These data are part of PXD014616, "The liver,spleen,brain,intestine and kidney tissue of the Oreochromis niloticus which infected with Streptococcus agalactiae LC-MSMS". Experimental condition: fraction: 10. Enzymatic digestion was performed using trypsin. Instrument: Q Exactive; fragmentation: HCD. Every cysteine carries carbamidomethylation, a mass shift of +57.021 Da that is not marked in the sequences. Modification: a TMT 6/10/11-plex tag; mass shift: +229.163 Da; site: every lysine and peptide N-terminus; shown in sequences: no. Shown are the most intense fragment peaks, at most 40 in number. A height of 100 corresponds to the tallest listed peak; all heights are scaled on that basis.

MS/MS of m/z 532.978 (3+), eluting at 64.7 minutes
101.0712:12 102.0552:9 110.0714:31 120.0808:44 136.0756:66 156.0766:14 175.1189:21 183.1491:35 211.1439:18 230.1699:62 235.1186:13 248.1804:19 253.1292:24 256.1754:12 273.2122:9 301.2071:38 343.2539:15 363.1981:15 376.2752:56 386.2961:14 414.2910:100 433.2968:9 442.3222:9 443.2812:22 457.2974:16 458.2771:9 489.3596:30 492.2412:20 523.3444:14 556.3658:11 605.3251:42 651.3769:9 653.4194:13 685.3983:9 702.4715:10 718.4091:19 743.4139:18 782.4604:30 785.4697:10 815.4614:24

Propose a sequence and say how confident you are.
AIPVGDPLLESTR (99%)

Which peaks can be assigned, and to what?
y1: 175.12
y3: 363.20
y4: 492.24
y5: 605.33
y6: 718.41
y7: 815.46
b1: 301.21
b2: 414.29
b6: 782.46
a1: 273.21
a2: 386.30
imm(E): 102.06
tag ion: 230.17

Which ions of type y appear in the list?
y1, y3, y4, y5, y6 and y7.

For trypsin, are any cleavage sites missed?
None.

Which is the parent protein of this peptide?
Aldehyde dehydrogenase 9 family, member A1a, tandem duplicate 2 (ALDH9A1, I3KSV3), residues 325 to 337.